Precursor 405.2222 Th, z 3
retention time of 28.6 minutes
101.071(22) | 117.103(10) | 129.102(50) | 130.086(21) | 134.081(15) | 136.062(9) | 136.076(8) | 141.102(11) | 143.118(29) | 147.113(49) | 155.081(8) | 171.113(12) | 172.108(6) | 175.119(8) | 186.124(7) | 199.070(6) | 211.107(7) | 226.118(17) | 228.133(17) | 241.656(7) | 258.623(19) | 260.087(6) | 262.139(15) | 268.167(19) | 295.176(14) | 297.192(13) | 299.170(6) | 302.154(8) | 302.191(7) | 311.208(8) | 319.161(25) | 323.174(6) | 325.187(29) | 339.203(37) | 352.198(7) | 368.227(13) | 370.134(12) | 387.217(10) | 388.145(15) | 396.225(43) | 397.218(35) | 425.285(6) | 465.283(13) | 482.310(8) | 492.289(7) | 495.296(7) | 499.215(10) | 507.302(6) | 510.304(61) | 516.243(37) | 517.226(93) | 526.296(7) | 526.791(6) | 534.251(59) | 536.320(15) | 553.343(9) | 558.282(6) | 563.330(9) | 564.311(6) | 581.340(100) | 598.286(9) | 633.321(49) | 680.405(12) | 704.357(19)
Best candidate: (+57.02)-KGPGLAVQSGDK
Probability: 0.70
Lower-ranked matches: something unlisted 0.30
Observed mass: 1212.645 Da
Marked peaks:
101.071(22) <immonium Q> | 117.103(10) <none> | 129.102(50) <y1-H2O> | 130.086(21) <y1-NH3> | 134.081(15) <none> | 136.062(9) <none> | 136.076(8) <none> | 141.102(11) <none> | 143.118(29) <internal GL-CO> | 147.113(49) <y1> | 155.081(8) <internal GP> | 171.113(12) <internal GL> | 172.108(6) <none> | 175.119(8) <none> | 186.124(7) <b1> | 199.070(6) <none> | 211.107(7) <none> | 226.118(17) <b2-NH3> | 228.133(17) <internal VQ> | 241.656(7) <none> | 258.623(19) <y5-H2O²⁺> | 260.087(6) <internal SGD> | 262.139(15) <y2> | 268.167(19) <internal PGL> | 295.176(14) <none> | 297.192(13) <none> | 299.170(6) <internal AVQ> | 302.154(8) <none> | 302.191(7) <none> | 311.208(8) <none> | 319.161(25) <y3> | 323.174(6) <b3-NH3> | 325.187(29) <internal GPGL> | 339.203(37) <internal PGLA> | 352.198(7) <none> | 368.227(13) <none> | 370.134(12) <none> | 387.217(10) <none> | 388.145(15) <internal QSGD> | 396.225(43) <b8-NH3²⁺> | 397.218(35) <b4> | 425.285(6) <none> | 465.283(13) <none> | 482.310(8) <a5> | 492.289(7) <b5-H2O> | 495.296(7) <none> | 499.215(10) <none> | 507.302(6) <none> | 510.304(61) <b5> | 516.243(37) <y5-H2O> | 517.226(93) <y5-NH3> | 526.296(7) <none> | 526.791(6) <none> | 534.251(59) <y5> | 536.320(15) <none> | 553.343(9) <a6> | 558.282(6) <none> | 563.330(9) <b6-H2O> | 564.311(6) <b6-NH3> | 581.340(100) <b6> | 598.286(9) <none> | 633.321(49) <y6> | 680.405(12) <b7> | 704.357(19) <y7>

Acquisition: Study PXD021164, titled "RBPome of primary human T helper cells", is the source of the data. The sample analysed here came from Homo sapiens. The study maps RNA-binding proteins (the RBPome) of primary T helper cells by UV crosslinking followed by oligo-dT RNA interactome capture and orthogonal organic phase separation. This human RNA interactome capture subset compares UV-crosslinked with non-crosslinked CD4+ T cell blasts cultured under TH0 conditions from separate donors, plus one induced regulatory T cell sample. Experimental condition: material: CD4+ T helper cells (TH0 culture); treatment: UV crosslinking; extract: oligo-dT RNA interactome capture eluate, RNase treated. Cleavage enzyme: trypsin. For these measurements the instrument was Q Exactive HF and fragmentation was done by HCD.